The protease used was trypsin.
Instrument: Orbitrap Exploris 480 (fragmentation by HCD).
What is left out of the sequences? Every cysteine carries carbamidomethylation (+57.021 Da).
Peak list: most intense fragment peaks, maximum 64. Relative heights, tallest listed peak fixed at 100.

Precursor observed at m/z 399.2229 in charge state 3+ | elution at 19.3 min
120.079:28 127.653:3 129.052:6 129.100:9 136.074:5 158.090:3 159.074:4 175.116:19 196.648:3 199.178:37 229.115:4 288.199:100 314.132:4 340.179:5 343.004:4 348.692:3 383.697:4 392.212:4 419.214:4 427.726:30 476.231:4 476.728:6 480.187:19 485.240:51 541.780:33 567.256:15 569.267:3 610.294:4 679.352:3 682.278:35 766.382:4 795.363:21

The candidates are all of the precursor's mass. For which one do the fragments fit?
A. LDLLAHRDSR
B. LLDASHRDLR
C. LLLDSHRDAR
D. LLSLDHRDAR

Answer: B, LLDASHRDLR. Matched b and y ions per candidate: 4 for A, 7 for B, 3 for C and 3 for D.

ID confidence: almost certain, 99%
Fragment ions: 175.116 y1 +R, 288.199 y2 +L, 348.692 y5^2 +HRD, 392.212 y6^2 +S, 427.726 y7^2 +A, 485.240 y8^2 +D, 541.780 y9^2 +L, 158.090 y1-NH3, 679.352 y5-NH3, 340.179 y5-NH3^2, 766.382 y6-NH3, 383.697 y6-NH3^2, 419.214 y7-NH3^2, 476.231 y8-H2O^2, 476.728 y8-NH3^2, 199.178 a2, 159.074 int(AS), 229.115 int(LD)